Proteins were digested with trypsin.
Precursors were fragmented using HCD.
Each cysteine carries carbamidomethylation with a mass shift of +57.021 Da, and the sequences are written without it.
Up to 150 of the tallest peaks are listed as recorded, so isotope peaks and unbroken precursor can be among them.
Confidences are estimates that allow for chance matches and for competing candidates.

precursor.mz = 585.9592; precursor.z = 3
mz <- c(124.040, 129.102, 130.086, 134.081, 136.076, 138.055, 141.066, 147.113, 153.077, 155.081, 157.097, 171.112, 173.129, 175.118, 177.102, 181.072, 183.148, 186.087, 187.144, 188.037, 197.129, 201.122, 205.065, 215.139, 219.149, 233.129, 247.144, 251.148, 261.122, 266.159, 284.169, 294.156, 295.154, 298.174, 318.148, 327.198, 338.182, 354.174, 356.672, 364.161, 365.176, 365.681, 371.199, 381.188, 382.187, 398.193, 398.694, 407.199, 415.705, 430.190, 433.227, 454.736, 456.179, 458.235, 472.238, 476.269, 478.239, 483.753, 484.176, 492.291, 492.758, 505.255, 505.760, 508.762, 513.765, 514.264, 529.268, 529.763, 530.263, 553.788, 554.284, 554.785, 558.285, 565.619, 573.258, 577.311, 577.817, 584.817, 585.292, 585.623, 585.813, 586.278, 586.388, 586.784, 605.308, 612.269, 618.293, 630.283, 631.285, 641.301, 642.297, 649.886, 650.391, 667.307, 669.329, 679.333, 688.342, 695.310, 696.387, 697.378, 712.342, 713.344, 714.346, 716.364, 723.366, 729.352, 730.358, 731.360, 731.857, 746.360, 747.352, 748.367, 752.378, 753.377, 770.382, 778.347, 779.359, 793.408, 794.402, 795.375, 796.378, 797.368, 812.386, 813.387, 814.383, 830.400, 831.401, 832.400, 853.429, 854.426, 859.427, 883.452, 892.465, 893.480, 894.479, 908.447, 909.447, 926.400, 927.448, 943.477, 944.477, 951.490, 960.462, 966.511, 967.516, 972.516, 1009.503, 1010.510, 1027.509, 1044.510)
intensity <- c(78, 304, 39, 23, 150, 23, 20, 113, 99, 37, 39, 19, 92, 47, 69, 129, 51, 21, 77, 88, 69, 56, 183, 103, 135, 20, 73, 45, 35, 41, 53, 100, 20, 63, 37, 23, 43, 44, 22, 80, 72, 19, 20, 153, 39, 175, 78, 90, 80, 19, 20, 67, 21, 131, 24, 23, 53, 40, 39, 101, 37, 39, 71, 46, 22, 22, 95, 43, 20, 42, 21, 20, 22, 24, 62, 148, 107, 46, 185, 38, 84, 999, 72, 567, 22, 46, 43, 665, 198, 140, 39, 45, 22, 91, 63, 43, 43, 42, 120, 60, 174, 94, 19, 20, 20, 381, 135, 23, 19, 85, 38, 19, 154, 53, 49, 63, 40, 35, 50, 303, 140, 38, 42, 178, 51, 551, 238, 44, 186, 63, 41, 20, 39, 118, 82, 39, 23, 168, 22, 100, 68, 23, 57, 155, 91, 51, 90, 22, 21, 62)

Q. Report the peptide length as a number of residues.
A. A total of 16 residues.

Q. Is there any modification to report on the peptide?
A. Yep: carbamylation on the N-terminus.

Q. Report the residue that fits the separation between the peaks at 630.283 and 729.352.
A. They sit 99.069 apart, and that matches valine (V) (residue mass 99.068).

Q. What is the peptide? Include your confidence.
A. (+43.01)-HLSPYATLTVGDSSHK, probability 99%

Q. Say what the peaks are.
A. [(630.283, "y6"), (830.400, "y8"), (729.352, "y7"), (129.102, "y1-H2O"), (795.375, "b7-H2O"), (831.401, "y8 iso1"), (631.285, "y6 iso1"), (813.387, "b7"), (398.193, "b7-H2O++"), (712.342, "b6"), (381.188, "b3"), (136.076, "immonium Y"), (641.301, "b5"), (796.378, "b7-H2O iso1"), (730.358, "y7 iso1"), (458.235, "y4"), (181.072, "b1"), (147.113, "y1"), (215.139, "int TL"), (943.477, "y9"), (294.156, "b2"), (153.077, "a1"), (713.344, "b6 iso1"), (173.129, "int LS-CO"), (407.199, "b7++"), (1009.503, "b9-H2O"), (415.705, "y8++"), (398.694, "b7-H2O++ iso1"), (187.144, "int TL-CO"), (365.176, "y7++"), (177.102, "y3-H2O++"), (197.129, "int TL-H2O"), (944.477, "y9 iso1"), (454.736, "b8-H2O++"), (298.174, "int LSP"), (573.258, "y5"), (201.122, "int LS"), (478.239, "b4"), (284.169, "y2"), (814.383, "b7 iso1"), (612.269, "y6-H2O"), (832.400, "y8 iso2"), (354.174, "y3-NH3"), (688.342, "y13++"), (679.333, "y13-H2O++"), (812.386, "y8-H2O"), (266.159, "a2"), (505.255, "b9-H2O++"), (908.447, "b8-H2O"), (130.086, "y1-NH3"), (157.097, "int VG"), (261.122, "int PY"), (472.238, "y9++"), (909.447, "b8-H2O iso1"), (731.360, "y7 iso2"), (558.285, "y11++"), (514.264, "b9++"), (513.765, "y10-H2O++"), (356.672, "b6++"), (1010.510, "b9-H2O iso1"), (1027.509, "b9"), (371.199, "y3"), (233.129, "int PY-CO"), (714.346, "b6 iso2"), (365.681, "y7++ iso1")]

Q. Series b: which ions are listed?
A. b1, b2, b3, b4, b5, b6, b7 and b9.

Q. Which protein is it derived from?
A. Extended synaptotagmin-1 (ESYT1, Q9BSJ8), residues 818 to 833.